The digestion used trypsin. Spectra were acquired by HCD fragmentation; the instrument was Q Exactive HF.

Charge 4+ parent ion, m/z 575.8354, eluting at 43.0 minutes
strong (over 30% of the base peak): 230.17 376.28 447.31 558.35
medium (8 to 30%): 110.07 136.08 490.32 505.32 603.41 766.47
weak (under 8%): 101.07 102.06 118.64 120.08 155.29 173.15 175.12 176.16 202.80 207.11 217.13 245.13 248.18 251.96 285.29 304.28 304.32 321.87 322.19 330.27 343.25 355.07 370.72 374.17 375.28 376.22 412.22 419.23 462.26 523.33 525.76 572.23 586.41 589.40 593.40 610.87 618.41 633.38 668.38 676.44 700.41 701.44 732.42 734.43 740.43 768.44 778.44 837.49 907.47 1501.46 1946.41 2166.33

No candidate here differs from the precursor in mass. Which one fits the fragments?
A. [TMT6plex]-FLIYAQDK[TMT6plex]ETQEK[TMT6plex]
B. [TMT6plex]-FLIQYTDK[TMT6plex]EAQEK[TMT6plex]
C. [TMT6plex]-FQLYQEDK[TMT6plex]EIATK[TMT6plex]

[TMT6plex]-FLIYAQDK[TMT6plex]ETQEK[TMT6plex] (A). Matched ions (b and y): 10 for A, 6 for B and 1 for C.

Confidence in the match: 99%
Peak labels: y1 at 376.28, y2 at 505.32, y3 at 633.38, y4 at 734.43, y6++ at 610.87, y7++ at 668.38, y8++ at 732.42, b2 at 490.32, b3 at 603.41, b4 at 766.47, immonium Q at 101.07, immonium E at 102.06, immonium F at 120.08, immonium Y at 136.08, whole tag at 230.17